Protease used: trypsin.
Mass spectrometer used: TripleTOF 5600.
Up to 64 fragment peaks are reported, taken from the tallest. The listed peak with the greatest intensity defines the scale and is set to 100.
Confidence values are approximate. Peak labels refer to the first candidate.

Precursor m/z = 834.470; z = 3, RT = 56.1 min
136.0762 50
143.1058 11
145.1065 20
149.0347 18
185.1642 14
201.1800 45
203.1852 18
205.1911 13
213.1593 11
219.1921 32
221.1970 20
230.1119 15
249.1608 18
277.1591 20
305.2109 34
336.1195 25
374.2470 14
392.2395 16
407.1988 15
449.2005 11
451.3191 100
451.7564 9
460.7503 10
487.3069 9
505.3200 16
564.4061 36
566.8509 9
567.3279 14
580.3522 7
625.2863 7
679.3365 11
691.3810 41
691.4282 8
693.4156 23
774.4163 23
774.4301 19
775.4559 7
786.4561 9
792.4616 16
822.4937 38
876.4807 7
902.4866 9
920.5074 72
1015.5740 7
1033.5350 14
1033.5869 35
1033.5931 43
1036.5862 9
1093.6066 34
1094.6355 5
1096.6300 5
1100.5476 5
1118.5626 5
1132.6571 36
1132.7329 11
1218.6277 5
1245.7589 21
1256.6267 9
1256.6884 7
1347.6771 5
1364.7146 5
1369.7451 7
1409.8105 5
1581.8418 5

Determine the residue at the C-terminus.
Lysine (K)

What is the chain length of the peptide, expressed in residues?
Its length is 17 residues.

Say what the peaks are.
mz,ion
451.3191,y1 +K[iTRAQ8plex]
564.4061,y2 +L
822.4937,y4 +EE
1036.5862,y6 +DV
1093.6066,y7 +G
1256.6884,y8 +Y
1369.7451,y9 +L
392.2395,b1 +[iTRAQ8plex]-S
505.3200,b2 +L
691.3810,b4 +GE
920.5074,b6 +TQ
1033.5869,b7 +L
1132.6571,b8 +V
1245.7589,b9 +L
774.4301,b5-H2O
902.4866,b6-H2O
1015.5740,b7-H2O
185.1642,int. LV-CO
213.1593,int. LV
336.1195,int. YGD
136.0762,imm Y
305.2109,cleaved tag

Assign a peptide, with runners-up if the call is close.
[iTRAQ8plex]-SLGETQLVLYGDVEELK[iTRAQ8plex]
Probability: 0.99